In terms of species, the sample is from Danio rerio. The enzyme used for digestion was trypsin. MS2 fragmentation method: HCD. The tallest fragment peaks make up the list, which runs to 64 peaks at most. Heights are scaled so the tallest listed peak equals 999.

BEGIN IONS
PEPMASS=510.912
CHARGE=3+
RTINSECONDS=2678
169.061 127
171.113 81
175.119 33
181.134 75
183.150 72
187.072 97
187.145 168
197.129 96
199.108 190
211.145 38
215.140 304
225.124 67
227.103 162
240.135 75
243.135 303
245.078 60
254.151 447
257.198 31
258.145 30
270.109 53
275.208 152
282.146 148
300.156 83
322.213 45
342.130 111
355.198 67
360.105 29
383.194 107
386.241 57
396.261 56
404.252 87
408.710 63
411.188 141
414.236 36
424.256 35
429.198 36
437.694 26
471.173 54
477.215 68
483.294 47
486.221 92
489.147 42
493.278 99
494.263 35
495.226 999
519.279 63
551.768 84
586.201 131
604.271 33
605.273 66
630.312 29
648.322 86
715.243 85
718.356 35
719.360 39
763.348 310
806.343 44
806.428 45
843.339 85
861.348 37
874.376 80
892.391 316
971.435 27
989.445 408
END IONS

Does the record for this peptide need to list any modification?
Nope.

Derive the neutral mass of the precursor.
Neutral mass = 3 × (m/z − 1.00728) = 1529.714 Da.

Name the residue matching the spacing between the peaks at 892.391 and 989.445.
The residue mass of proline (P) is 97.053, which matches the gap of 97.054.

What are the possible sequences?
EGLELPEDEDEKK (very high)

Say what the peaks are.
m/z 275.208: y2
m/z 404.252: y3
m/z 519.279: y4
m/z 648.322: y5
m/z 763.348: y6
m/z 892.391: y7
m/z 989.445: y8
m/z 495.226: y8²⁺
m/z 551.768: y9²⁺
m/z 187.072: b2
m/z 300.156: b3
m/z 429.198: b4
m/z 257.198: y2-H2O
m/z 386.241: y3-H2O
m/z 630.312: y5-H2O
m/z 874.376: y7-H2O
m/z 437.694: y7-H2O²⁺
m/z 971.435: y8-H2O
m/z 486.221: y8-H2O²⁺
m/z 169.061: b2-H2O
m/z 282.146: b3-H2O
m/z 411.188: b4-H2O
m/z 171.113: internal GL
m/z 183.150: internal LP-CO
m/z 199.108: internal PE-CO
m/z 211.145: internal LP
m/z 215.140: internal LE-CO
m/z 225.124: internal LE-H2O
m/z 227.103: internal PE
m/z 240.135: internal EK-H2O
m/z 243.135: internal LE
m/z 245.078: internal ED
m/z 258.145: internal EK
m/z 342.130: internal PED
m/z 360.105: internal DED
m/z 471.173: internal PEDE
m/z 489.147: internal EDED
m/z 586.201: internal PEDED
m/z 715.243: internal PEDEDE

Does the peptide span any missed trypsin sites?
1 found, after K12.

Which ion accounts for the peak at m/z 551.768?
The signal at m/z 551.768 corresponds to y9²⁺, namely the last 9 residues (LPEDEDEKK), charge 2+.